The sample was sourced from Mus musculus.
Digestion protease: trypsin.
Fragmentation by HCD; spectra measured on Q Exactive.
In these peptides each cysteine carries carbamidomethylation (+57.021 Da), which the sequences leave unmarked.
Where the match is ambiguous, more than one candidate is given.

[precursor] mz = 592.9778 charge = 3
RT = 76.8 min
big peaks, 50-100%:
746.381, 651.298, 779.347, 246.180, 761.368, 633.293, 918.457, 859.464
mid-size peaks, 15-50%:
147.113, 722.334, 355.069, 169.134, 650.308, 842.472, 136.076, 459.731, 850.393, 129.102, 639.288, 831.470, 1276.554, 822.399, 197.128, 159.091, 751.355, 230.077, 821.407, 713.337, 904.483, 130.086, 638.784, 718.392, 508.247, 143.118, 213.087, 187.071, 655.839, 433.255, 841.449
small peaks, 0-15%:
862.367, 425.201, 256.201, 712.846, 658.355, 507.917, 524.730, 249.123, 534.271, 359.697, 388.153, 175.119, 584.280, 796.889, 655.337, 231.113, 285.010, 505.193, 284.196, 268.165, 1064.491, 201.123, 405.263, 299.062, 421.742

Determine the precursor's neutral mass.
1775.912 Da, from (m/z − 1.00728) × 3.

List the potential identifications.
FAREEIIPVAPEYDK
ID confidence: 99%

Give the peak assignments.
147.11: y1+
425.20: y3+
651.30: y5+
722.33: y6+
821.41: y7+
918.46: y8+
459.73: y8++
633.29: b5+
746.38: b6+
859.46: b7+
129.10: y1-H2O+
130.09: y1-NH3+
841.45: b7-H2O+
718.39: a6+
831.47: a7+
268.17: int. PVA
505.19: int. PEYD
136.08: imm Y

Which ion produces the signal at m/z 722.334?
m/z 722.334 represents y6+, namely the last 6 residues (APEYDK), charge 1+.